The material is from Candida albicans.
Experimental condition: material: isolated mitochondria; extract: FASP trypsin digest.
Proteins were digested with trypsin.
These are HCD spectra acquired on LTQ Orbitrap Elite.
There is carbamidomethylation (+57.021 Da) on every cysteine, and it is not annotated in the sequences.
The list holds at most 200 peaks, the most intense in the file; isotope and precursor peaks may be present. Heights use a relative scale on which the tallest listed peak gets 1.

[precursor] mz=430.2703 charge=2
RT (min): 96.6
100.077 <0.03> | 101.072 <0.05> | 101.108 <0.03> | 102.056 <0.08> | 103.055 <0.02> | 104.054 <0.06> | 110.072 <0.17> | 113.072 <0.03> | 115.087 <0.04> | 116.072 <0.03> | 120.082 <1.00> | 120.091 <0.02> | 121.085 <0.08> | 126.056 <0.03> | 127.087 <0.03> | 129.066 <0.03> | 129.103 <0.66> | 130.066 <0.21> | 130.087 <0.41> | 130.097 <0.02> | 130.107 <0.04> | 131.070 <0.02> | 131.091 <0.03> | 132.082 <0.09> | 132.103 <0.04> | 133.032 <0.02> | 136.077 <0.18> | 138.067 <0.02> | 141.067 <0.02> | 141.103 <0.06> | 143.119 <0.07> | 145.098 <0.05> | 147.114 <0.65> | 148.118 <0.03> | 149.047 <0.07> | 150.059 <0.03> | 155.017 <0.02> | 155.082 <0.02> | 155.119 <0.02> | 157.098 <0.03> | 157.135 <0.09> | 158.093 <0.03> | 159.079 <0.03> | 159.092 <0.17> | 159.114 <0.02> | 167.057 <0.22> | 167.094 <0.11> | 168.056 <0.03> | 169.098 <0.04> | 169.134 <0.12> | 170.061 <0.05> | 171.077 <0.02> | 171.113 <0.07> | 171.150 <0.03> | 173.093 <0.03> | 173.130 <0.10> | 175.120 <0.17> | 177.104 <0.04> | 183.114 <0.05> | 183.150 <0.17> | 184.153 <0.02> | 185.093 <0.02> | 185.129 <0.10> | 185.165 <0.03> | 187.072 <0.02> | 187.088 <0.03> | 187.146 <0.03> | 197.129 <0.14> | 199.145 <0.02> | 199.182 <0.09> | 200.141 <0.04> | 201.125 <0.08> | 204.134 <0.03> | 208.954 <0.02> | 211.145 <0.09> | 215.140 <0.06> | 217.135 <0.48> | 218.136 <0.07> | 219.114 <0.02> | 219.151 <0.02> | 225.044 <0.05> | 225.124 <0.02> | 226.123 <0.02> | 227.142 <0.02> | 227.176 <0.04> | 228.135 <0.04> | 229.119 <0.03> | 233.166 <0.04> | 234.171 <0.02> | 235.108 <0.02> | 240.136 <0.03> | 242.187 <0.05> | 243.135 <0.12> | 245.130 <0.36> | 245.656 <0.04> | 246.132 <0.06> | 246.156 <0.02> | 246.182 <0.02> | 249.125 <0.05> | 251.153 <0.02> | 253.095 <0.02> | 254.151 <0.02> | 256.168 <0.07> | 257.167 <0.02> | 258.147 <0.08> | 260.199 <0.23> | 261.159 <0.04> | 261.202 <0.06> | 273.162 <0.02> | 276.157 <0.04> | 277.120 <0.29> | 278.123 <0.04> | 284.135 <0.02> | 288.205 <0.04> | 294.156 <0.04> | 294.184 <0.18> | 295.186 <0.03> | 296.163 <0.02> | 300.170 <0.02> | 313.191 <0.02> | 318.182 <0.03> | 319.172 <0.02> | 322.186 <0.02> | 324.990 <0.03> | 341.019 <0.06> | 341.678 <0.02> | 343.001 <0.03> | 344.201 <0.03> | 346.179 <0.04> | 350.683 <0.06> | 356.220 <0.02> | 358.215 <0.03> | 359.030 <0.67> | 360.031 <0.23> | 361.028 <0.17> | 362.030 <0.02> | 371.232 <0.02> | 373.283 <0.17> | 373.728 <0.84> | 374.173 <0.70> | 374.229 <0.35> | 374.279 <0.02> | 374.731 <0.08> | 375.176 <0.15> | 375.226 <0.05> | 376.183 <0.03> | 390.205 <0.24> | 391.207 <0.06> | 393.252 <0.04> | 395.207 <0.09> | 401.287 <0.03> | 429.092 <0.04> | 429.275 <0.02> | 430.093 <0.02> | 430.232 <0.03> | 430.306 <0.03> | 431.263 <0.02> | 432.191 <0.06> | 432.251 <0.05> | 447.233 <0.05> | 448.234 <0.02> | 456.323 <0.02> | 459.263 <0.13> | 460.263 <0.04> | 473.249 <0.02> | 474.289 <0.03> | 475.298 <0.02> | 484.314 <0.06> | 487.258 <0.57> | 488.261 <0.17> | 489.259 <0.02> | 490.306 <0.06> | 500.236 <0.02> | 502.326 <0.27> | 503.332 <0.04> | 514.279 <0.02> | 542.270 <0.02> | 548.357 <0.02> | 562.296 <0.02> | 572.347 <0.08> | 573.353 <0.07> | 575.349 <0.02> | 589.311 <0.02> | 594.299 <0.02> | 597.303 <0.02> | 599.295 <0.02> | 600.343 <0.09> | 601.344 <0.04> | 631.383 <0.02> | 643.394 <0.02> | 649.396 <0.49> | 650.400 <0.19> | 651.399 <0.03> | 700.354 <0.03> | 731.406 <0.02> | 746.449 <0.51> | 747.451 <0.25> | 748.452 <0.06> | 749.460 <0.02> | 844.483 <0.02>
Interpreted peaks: 147.114 = y1 +K | 260.199 = y2 +L | 373.283 = y3 +L | 502.326 = y4 +E | 649.396 = y5 +F | 746.449 = y6 +P | 373.728 = y6++ | 211.145 = b2 +IP | 358.215 = b3 +F | 487.258 = b4 +E | 600.343 = b5 +L | 129.103 = y1-H2O | 130.087 = y1-NH3 | 242.187 = y2-H2O | 484.314 = y4-H2O | 631.383 = y5-H2O | 183.150 = a2 | 459.263 = a4 | 572.347 = a5 | 356.220 = internal ELL | 374.173 = internal PFE | 390.205 = internal FEL | 101.108 = imm(K) | 102.056 = imm(E) | 120.082 = imm(F) | 121.085 = imm(F) 13C | 148.118 = y1 13C | 184.153 = a2 13C | 261.202 = y2 13C | 374.229 = y6++ 13C | 374.731 = y6++ 13C2 | 391.207 = internal FEL 13C | 460.263 = a4 13C | 488.261 = b4 13C | 503.332 = y4 13C | 601.344 = b5 13C | 650.400 = y5 13C | 651.399 = y5 13C2 | 747.451 = y6 13C | 748.452 = y6 13C2 | 749.460 = y6 13C3
Best hit: IPFELLK
Posterior probability: 99%
Lower-ranked matches: none
PTMs: none
Elemental formula: C43H70N8O10
Precursor error: +5.3 ppm
Matched intensity: 50%
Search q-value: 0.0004
Protein match: Dsl1p (DSL1, A0A1D8PTD9)
Protein's organism: Candida albicans
Observed mass: 858.526 Da
Residues the ladder does not order: none